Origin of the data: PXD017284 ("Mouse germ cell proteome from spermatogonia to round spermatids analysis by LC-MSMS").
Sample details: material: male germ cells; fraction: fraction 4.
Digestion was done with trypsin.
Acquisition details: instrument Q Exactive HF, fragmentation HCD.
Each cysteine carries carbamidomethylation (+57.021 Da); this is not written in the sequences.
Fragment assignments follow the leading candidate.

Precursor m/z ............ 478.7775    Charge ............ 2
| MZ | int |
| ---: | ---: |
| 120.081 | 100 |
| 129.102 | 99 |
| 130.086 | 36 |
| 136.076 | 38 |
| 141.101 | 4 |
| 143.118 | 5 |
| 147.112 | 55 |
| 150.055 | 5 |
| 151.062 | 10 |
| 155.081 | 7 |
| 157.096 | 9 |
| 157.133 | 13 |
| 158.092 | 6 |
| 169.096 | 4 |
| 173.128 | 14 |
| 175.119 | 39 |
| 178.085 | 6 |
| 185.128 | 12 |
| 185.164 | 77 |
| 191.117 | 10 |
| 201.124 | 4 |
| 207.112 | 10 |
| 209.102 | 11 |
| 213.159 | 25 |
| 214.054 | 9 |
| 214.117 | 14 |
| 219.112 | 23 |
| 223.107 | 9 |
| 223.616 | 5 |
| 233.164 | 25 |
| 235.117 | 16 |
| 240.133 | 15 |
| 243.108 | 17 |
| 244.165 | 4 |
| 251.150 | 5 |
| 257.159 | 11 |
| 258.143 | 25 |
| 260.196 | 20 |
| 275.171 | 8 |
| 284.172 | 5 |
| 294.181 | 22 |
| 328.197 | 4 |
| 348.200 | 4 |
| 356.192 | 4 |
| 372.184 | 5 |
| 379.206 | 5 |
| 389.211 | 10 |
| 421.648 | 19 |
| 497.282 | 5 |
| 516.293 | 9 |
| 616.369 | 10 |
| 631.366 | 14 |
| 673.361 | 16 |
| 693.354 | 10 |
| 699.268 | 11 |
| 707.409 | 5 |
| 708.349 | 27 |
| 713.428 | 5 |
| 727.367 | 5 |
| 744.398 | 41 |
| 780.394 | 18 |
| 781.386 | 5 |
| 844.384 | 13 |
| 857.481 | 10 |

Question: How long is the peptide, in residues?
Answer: Residue count: 9.

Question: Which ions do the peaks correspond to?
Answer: 129.102 [y1-H2O], 185.164 [a2], 147.112 [y1], 744.398 [y7], 130.086 [y1-NH3], 213.159 [b2], 258.143 [y2-NH3], 243.108 [AGN internal], 673.361 [y6], 257.159 [y2-H2O], 389.211 [y3], 857.481 [y8], 275.171 [y2], 372.184 [y3-NH3], 727.367 [y7-NH3], 356.192 [LNQ internal]

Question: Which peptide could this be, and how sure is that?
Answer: VLAGNLNQK
Reliability: 99%

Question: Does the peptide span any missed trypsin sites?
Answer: None were missed.

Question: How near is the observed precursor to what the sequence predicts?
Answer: The m/z calculates to 478.7798, so the error is -4.8 ppm.

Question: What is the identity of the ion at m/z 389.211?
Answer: m/z 389.211 = y3; the last 3 residues (NQK), charge 1+.

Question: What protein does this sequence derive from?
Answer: Predicted gene, 17266 (Gm17266, A0A494BAC1), residues 494 to 502.